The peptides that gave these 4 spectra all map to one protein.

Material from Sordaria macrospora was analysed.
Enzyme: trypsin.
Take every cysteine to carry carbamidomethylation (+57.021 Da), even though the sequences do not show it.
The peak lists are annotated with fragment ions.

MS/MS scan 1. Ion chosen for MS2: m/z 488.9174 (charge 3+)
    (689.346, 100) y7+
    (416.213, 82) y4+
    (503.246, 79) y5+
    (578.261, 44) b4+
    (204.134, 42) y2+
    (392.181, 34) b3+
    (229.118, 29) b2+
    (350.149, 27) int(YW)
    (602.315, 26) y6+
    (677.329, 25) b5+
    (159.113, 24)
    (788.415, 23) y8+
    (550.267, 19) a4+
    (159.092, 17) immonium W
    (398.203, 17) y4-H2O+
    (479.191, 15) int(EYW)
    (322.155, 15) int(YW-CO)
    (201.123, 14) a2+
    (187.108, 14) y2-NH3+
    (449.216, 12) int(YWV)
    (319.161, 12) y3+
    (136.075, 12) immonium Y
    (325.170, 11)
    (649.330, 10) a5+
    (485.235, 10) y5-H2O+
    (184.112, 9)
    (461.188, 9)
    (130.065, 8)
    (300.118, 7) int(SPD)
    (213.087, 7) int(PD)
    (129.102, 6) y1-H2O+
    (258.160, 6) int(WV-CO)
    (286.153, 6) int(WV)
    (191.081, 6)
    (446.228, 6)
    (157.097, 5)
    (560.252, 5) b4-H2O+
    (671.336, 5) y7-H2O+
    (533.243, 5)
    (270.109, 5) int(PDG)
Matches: {"VEYWVVSVSPDGK": "very high"}

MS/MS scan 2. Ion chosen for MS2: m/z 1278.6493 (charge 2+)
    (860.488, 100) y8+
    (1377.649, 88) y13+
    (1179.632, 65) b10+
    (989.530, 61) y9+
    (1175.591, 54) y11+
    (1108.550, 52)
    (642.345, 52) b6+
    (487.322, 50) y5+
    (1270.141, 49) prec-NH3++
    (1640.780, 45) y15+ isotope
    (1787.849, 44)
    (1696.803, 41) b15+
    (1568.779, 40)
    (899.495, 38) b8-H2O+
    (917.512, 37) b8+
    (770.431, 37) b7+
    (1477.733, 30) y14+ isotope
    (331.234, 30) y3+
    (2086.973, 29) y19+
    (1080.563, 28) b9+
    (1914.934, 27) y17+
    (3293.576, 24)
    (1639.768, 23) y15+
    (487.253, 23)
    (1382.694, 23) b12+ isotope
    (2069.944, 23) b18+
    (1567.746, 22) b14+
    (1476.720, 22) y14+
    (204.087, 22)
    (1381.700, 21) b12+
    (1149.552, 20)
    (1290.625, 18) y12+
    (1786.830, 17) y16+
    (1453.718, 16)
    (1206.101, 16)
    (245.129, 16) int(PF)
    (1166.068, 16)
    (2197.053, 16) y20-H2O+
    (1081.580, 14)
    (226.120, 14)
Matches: {"LLDKGDKFYVSDADEPFEGVALK": "very high"}

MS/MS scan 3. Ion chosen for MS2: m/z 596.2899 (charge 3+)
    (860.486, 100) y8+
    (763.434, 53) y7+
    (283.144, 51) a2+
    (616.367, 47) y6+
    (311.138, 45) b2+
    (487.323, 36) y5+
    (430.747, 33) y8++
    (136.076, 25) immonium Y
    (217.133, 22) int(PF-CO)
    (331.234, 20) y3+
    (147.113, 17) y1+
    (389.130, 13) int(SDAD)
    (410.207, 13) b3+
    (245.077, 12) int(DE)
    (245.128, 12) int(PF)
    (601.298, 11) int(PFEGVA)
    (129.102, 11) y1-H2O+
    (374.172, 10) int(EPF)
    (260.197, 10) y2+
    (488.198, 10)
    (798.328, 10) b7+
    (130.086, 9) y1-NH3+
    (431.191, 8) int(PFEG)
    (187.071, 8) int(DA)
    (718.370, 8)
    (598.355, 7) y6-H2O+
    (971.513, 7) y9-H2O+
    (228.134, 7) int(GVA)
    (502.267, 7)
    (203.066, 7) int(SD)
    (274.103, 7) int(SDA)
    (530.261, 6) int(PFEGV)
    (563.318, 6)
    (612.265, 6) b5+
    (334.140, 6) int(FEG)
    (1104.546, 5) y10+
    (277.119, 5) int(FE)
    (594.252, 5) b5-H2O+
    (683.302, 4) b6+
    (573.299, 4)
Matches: {"FYVSDADEPFEGVALK": "very high"}

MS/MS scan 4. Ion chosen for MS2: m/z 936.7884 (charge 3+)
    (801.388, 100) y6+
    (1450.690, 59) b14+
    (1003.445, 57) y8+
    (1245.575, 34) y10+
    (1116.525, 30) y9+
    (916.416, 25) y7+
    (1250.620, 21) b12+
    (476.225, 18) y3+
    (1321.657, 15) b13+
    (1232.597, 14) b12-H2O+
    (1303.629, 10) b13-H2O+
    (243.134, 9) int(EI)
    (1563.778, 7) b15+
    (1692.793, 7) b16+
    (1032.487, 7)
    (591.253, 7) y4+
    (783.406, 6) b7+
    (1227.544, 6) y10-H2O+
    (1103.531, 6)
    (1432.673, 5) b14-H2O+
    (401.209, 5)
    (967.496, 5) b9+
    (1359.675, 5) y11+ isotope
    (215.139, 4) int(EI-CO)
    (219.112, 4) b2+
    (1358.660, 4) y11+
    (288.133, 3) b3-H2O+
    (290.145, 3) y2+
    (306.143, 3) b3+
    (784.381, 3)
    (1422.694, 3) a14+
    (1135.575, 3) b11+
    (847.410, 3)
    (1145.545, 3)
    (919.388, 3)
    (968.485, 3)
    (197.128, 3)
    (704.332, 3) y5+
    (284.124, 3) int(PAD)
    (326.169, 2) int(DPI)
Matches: {"FASLINHPSPADAEIEISDPIDWDR": "very high"}

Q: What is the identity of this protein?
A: Uncharacterized protein (SMACR_04197, A0A8S8ZMU5).

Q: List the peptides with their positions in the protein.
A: LLDKGDKFYVSDADEPFEGVALK (123-145), FYVSDADEPFEGVALK (130-145), FASLINHPSPADAEIEISDPIDWDR (157-181), VEYWVVSVSPDGK (213-225).

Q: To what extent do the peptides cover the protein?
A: They account for 61 of the protein's 237 residues (26%).